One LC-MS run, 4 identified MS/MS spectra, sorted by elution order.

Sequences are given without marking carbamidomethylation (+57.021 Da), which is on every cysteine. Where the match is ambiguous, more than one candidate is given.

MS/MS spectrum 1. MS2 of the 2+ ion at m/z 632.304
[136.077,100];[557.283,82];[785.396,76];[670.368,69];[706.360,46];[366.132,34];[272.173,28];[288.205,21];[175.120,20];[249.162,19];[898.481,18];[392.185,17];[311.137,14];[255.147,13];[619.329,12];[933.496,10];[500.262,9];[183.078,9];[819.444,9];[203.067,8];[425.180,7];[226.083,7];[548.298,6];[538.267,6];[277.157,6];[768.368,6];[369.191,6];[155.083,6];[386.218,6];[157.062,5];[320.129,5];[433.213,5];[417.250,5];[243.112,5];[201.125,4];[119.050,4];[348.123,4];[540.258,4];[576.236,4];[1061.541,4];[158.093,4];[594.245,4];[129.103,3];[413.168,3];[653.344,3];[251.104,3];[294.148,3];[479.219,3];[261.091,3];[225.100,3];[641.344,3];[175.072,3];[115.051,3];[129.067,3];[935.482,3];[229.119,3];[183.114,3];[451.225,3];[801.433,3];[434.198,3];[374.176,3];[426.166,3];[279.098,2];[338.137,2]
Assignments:
- y(1)+ +R, 175.120
- y(2)+ +P, 272.173
- y(3)+ +N, 386.218
- y(4)+ +N, 500.262
- y(5)+ +G, 557.283
- y(6)+ +I, 670.368
- y(7)+ +D, 785.396
- y(8)+ +L, 898.481
- y(9)+ +Y, 1061.541
- b(2)+ +SD, 203.067
- b(3)+ +Y, 366.132
- b(4)+ +L, 479.219
- b(5)+ +D, 594.245
- y(1)-NH3+, 158.093
- y(2)-NH3+, 255.147
- y(3)-NH3+, 369.191
- y(5)-NH3+, 540.258
- y(6)-NH3+, 653.344
- y(7)-NH3+, 768.368
- b(3)-H2O+, 348.123
- b(5)-H2O+, 576.236
- a(2)+, 175.072
- a(3)+, 338.137
- a(4)+, 451.225
- int LD-CO, 201.125
- int LD, 229.119
- int YL-CO, 249.162
- int DY-CO, 251.104
- int YL, 277.157
- int DY, 279.098
- int DYL, 392.185
- Imm-Y, 136.077
Candidate: SDYLDIGNNPR - 99%

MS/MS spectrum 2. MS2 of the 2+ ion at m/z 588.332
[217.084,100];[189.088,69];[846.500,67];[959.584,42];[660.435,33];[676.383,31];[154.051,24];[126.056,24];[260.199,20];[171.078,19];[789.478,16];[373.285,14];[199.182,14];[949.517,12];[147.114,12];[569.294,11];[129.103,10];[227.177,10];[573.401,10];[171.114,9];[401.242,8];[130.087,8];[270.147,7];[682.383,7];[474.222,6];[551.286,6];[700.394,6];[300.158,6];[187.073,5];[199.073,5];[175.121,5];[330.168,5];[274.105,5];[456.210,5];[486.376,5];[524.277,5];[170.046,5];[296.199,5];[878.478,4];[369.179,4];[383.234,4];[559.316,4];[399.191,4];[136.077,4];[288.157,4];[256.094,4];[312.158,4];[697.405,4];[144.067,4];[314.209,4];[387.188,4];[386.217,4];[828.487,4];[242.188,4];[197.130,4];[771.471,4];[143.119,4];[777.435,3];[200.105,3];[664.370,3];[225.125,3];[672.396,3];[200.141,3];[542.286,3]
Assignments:
- y(1)+ +K, 147.114
- y(2)+ +L, 260.199
- y(3)+ +I, 373.285
- y(5)+ +SL, 573.401
- y(6)+ +S, 660.435
- y(7)+ +E, 789.478
- y(8)+ +G, 846.500
- y(9)+ +L, 959.584
- b(2)+ +SE, 217.084
- b(3)+ +L, 330.168
- b(4)+ +G, 387.188
- y(1)-H2O+, 129.103
- y(1)-NH3+, 130.087
- y(2)-H2O+, 242.188
- y(7)-H2O+, 771.471
- y(8)-H2O+, 828.487
- b(2)-H2O+, 199.073
- b(3)-H2O+, 312.158
- b(4)-H2O+, 369.179
- a(2)+, 189.088
- int LG-CO, 143.119
- int LG, 171.114
- int GE, 187.073
- int LI-CO, 199.182
- int LI, 227.177
- int GES-H2O, 256.094
- int SSL-H2O, 270.147
- int GES, 274.105
- int SSL, 288.157
- int SLI-H2O, 296.199
- int ELG, 300.158
- int SLI, 314.209
- int SSLI, 401.242
Candidate: SELGESSLILK - 99%

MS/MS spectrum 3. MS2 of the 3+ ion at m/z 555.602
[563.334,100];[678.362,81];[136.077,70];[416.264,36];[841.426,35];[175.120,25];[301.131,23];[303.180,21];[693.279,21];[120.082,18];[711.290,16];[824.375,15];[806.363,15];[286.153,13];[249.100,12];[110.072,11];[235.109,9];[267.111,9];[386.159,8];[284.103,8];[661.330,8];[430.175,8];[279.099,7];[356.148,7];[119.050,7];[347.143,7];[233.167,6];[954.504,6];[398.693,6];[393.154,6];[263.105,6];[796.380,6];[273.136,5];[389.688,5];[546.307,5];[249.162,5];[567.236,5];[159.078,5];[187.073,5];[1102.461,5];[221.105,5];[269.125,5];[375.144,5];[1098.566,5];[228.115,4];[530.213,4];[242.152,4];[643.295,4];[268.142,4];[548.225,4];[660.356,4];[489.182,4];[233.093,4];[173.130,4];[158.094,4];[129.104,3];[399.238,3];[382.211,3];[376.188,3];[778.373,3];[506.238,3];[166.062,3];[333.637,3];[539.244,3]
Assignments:
- y(1)+ +R, 175.120
- y(2)+ +Q, 303.180
- y(3)+ +L, 416.264
- y(4)+ +F, 563.334
- y(5)+ +D, 678.362
- y(6)+ +Y, 841.426
- y(7)+ +L, 954.504
- y(9)+ +GS, 1098.566
- b(2)+ +YH, 301.131
- b(3)+ +E, 430.175
- b(4)+ +H, 567.236
- b(6)+ +GS, 711.290
- b(6)++, 356.148
- b(7)+ +L, 824.375
- b(9)+ +YD, 1102.461
- y(1)-NH3+, 158.094
- y(2)-NH3+, 286.153
- y(3)-NH3+, 399.238
- y(4)-NH3+, 546.307
- y(5)-H2O+, 660.356
- y(5)-NH3+, 661.330
- b(6)-H2O+, 693.279
- b(6)-H2O++, 347.143
- b(7)-H2O+, 806.363
- a(2)+, 273.136
- a(4)+, 539.244
- a(7)+, 796.380
- int DF-CO, 235.109
- int LQ, 242.152
- int HE-H2O, 249.100
- int DF, 263.105
- int HE, 267.111
- int YD, 279.099
- int DFL, 376.188
- Imm-H, 110.072
- Imm-F, 120.082
- Imm-Y, 136.077
Candidate: YHEHGSLYDFLQR - 99%

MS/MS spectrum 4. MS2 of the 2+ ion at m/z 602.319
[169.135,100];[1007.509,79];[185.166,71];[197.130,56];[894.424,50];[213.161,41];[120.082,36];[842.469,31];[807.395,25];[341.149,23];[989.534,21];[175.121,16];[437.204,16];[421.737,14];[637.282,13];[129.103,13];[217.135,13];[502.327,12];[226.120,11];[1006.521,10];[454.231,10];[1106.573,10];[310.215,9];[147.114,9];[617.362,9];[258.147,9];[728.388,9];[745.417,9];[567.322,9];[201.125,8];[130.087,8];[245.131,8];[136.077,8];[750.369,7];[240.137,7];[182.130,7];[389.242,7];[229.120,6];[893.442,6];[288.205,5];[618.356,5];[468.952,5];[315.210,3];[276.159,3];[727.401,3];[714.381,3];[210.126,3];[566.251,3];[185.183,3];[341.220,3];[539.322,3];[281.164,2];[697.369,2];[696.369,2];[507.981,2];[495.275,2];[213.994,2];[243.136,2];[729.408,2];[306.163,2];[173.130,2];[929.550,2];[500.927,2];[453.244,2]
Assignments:
- y(1)+ +R, 175.121
- y(2)+ +M, 306.163
- y(3)+ +M, 437.204
- y(4)+ +Q[Deamidated], 566.251
- y(5)+ +A, 637.282
- y(6)+ +L, 750.369
- y(7)+ +G, 807.395
- y(8)+ +S, 894.424
- y(9)+ +L, 1007.509
- y(10)+ +V, 1106.573
- b(2)+ +PV, 197.130
- b(3)+ +L, 310.215
- a(2)+, 169.135
- int LS-CO, 173.130
- int VL-CO, 185.166
- int LS, 201.125
- int VL, 213.161
- int LSG-H2O, 240.137
- int LSG, 258.147
Candidate: PVLSGLAQ[Deamidated]MMR - 99%

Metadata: Organism of origin: Homo sapiens. Fragmentation used: HCD.